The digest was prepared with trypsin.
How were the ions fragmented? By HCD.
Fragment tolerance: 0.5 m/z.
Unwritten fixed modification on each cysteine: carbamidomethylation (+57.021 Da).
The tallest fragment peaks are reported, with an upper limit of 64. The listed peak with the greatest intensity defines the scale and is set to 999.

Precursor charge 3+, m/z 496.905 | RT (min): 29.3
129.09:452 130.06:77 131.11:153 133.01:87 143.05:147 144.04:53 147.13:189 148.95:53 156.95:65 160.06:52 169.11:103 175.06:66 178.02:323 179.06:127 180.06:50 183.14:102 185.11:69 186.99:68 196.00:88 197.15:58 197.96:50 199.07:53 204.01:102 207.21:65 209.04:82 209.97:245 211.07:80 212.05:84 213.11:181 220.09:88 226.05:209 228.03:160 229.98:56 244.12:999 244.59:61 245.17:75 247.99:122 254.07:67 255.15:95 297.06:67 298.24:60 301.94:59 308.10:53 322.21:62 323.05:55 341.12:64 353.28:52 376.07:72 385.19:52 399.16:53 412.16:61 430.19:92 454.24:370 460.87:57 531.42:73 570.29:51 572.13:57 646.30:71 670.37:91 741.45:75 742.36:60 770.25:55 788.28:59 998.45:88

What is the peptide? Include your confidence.
SCAADDKATDPLPK (prob. 0.99)

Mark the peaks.
147.13 [y1]; 244.12 [y2]; 454.24 [y4]; 670.37 [y6]; 741.45 [y7]; 247.99 [b2]; 460.87 [b9²⁺]; 129.09 [y1-H2O]; 226.05 [y2-H2O]; 229.98 [b2-H2O]; 220.09 [a2]

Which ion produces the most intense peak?
Identity of m/z 244.12: y2 - the last 2 residues (PK), charge 1+.

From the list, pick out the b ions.
b2 and b9.